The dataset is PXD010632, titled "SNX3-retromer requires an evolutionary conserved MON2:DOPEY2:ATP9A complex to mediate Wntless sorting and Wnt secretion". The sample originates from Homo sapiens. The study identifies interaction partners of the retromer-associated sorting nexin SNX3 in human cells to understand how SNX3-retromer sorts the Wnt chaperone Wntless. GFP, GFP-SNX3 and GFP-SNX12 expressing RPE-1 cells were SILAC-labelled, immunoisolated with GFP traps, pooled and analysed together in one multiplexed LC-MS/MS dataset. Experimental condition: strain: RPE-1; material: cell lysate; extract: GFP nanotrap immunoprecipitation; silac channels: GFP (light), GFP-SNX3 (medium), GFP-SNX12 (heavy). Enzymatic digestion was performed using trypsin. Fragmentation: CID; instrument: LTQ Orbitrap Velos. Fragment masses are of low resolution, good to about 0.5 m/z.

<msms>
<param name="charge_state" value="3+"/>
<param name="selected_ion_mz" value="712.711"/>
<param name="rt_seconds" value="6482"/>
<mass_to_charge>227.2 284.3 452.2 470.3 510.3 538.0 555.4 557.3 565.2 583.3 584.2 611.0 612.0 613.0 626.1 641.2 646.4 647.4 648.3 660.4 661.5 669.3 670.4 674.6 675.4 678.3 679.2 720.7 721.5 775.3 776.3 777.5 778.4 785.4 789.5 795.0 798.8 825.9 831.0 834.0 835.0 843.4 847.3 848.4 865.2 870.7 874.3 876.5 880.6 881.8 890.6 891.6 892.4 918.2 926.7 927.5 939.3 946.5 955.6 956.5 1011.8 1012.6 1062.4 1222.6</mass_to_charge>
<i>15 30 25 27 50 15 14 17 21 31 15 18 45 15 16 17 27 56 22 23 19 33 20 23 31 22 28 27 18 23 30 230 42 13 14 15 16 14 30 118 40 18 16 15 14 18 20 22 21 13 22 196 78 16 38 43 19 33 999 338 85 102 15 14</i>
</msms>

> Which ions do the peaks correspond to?
  452.2 b5-H2O
  470.3 b5
  510.3 y4
  583.3 b6
  584.2 b6 iso1
  612.0 y10^2+
  646.4 y5
  647.4 y11^2+
  777.5 y13^2+
  834.0 y14^2+
  876.5 y7
  891.6 y15^2+
  946.5 y17-H2O^2+
  955.6 y17^2+
  1011.8 y18^2+

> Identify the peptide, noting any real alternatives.
ILGADLIFAC(cam)GETEK(+8)PEVR(+10), 0.99

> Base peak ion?
The peak at m/z 955.6 is assigned to y17^2+, which represents the last 17 residues (GADLIFACGETEKPEVR), charge 2+.

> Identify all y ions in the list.
y4, y5, y7, y10, y11, y13, y14, y15, y17 and y18.